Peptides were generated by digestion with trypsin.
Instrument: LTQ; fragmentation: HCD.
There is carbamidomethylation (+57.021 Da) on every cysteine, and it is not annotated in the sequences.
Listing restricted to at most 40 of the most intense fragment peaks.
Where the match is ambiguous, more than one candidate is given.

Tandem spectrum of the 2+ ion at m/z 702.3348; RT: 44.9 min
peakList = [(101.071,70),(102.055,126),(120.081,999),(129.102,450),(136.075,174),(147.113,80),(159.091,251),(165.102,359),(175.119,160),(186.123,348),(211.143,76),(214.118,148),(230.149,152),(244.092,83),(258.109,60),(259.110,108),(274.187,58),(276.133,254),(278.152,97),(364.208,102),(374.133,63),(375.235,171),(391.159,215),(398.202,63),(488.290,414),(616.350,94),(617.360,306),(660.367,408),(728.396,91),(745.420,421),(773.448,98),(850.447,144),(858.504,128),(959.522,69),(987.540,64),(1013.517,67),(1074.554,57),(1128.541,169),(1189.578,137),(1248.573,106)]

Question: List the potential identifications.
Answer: FQDYFSGAPLMK (prob. 0.99)

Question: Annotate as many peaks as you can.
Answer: 101.071: immonium Q; 120.081: immonium F; 129.102: y(1)-H2O; 136.075: immonium Y; 147.113: y(1); 259.110: b(2)-NH3; 276.133: b(2); 278.152: y(2); 374.133: b(3)-NH3; 391.159: b(3); 488.290: y(4); 616.350: y(6); 850.447: y(8); 1013.517: y(9); 1128.541: y(10)
Probably mixed in: TKPSVNFTDEEIQELTVR (3+, m/z 702.69): 175.119: y(1); 230.149: b(2); 274.187: y(2); 375.235: y(3); 617.360: y(5); 745.420: y(6); 858.504: y(7); 987.540: y(8); 1248.573: b(11)